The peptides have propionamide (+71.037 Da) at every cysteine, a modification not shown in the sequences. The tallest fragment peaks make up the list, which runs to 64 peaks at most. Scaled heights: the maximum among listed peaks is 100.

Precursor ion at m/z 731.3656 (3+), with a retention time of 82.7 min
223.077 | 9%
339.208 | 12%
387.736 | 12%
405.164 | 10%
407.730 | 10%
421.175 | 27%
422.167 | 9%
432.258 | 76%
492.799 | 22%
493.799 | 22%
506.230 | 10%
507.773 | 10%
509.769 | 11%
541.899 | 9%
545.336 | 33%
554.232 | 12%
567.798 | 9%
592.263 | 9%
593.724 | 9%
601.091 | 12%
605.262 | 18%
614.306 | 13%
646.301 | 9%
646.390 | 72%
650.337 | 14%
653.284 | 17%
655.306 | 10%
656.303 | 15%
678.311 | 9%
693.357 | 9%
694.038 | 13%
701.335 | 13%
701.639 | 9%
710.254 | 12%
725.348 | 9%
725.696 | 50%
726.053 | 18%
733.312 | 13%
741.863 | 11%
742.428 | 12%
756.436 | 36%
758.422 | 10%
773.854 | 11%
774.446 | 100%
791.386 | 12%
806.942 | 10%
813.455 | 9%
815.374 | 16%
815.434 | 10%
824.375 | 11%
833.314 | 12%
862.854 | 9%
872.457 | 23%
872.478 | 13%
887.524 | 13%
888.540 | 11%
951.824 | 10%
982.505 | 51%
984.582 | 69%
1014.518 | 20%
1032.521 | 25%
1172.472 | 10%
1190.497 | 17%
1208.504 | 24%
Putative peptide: [+27.9949]-ESGYNMIHFTPLQTLGLSR
Probability correct: 20%
Other candidates: ES[+27.9949]GYNMIHFTPLQTLGLSR (10%)
These differ only in where the modification sits.
Precursor neutral mass: 2191.075 Da
Peak annotations, assuming the first:
422.167 int SGYN
432.258 y4
492.799 y9++
545.336 y5
554.232 b9++
646.390 y6
653.284 b11++
710.254 b6
725.696 parent-NH3+++
756.436 y7-H2O
773.854 b13++
774.446 y7
815.374 b14-H2O++
824.375 b14++
887.524 y8
984.582 y9
1190.497 b10-H2O
1208.504 b10

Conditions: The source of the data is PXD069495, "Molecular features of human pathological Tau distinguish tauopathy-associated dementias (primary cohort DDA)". The material is from Homo sapiens. Experimental condition: material: cerebral cortex; clinical group: chronic traumatic encephalopathy; extract: sarkosyl-insoluble fraction. Proteins were subjected to digestion with trypsin. MS instrument: timsTOF Pro.